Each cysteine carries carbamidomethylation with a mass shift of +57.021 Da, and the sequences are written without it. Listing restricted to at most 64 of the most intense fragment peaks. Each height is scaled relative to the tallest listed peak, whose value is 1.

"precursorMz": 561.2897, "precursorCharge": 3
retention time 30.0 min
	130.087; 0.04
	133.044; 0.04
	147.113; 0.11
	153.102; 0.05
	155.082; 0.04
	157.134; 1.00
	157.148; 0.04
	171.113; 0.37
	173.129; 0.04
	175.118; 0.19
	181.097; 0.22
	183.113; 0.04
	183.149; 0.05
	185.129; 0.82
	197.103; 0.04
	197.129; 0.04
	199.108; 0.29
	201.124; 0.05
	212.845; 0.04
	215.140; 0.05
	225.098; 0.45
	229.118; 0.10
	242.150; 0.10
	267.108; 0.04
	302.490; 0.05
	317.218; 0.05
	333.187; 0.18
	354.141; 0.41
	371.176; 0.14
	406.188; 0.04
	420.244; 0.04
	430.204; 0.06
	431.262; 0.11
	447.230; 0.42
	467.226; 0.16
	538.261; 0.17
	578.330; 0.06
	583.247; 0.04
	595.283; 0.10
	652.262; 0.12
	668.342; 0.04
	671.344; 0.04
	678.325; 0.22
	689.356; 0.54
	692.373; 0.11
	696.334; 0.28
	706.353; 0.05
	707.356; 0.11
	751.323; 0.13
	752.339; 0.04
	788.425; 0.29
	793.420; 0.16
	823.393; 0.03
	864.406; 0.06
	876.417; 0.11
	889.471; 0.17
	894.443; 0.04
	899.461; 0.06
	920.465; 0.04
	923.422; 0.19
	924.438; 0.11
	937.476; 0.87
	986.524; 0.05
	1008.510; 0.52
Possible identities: {"SHEIAGTPTVEINGTR": 0.99}
Modified residues: none
Monoisotopic mass: 1680.8431 Da
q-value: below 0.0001
Order not fixed by the main ion series: S1-H2, E11-I12, G14-T15
Annotation: 175.12 is y1 | 333.19 is y3 | 447.23 is y4 | 689.36 is y6 | 788.43 is y7 | 889.47 is y8 | 986.52 is y9 | 225.10 is b2 | 354.14 is b3 | 467.23 is b4 | 538.26 is b5 | 595.28 is b6 | 696.33 is b7 | 430.20 is y4-NH3 | 671.34 is y6-H2O | 678.33 is b7-H2O | 876.42 is b9-H2O | 197.10 is a2
Probably mixed in: IAGSTNFNGIK (2+, m/z 561.30): 147.11 is y1 | 185.13 is b2 | 242.15 is b3 | 317.22 is y3 | 431.26 is y4 | 578.33 is y5 | 692.37 is y6 | 793.42 is y7 | 937.48 is y9 | 1008.51 is y10

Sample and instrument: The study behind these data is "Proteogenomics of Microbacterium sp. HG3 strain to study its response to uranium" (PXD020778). The specimen is from Microbacterium sp. Recorded for this sample: strain: HG3. Cleaved with trypsin. The experiment used Q Exactive HF as its mass spectrometer.